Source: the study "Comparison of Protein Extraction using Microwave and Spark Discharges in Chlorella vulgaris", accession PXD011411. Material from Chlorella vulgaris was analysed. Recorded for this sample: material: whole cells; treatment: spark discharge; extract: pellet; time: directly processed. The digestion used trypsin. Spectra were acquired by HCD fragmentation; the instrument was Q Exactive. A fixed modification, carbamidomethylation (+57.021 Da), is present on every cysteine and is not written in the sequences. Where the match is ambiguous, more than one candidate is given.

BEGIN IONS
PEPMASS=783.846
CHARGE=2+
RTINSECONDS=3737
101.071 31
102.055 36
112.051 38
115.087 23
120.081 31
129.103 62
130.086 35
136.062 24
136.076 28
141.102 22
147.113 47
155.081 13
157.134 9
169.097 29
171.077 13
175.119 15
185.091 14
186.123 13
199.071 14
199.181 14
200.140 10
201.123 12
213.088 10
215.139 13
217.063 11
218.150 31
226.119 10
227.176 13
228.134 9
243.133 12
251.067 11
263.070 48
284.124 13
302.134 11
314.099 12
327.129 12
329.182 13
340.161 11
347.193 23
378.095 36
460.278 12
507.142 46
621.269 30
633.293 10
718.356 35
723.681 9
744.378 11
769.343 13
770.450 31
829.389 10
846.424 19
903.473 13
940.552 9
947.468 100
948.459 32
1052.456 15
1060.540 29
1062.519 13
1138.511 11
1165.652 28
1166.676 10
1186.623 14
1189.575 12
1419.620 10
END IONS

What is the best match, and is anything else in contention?
M[Oxidation]DDELTQEELEAK (secure, 99%)

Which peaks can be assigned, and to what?
y1 (147.113), y2 (218.150), y3 (347.193), y4 (460.278), y6 (718.356), y7 (846.424), y8 (947.468), y9 (1060.540), b2 (263.070), b3 (378.095), b4 (507.142), y1-H2O (129.103), y1-NH3 (130.086), y2-H2O (200.140), y2-NH3 (201.123), y3-H2O (329.182), y7-NH3 (829.389), b2-CH4SO (199.071), b3-CH4SO (314.099), Imm-Q (101.071), Imm-E (102.055)

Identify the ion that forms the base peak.
m/z 947.468 corresponds to y8, i.e. the last 8 residues (TQEELEAK), charge 1+.

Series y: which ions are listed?
y1, y2, y3, y4, y6, y7, y8 and y9.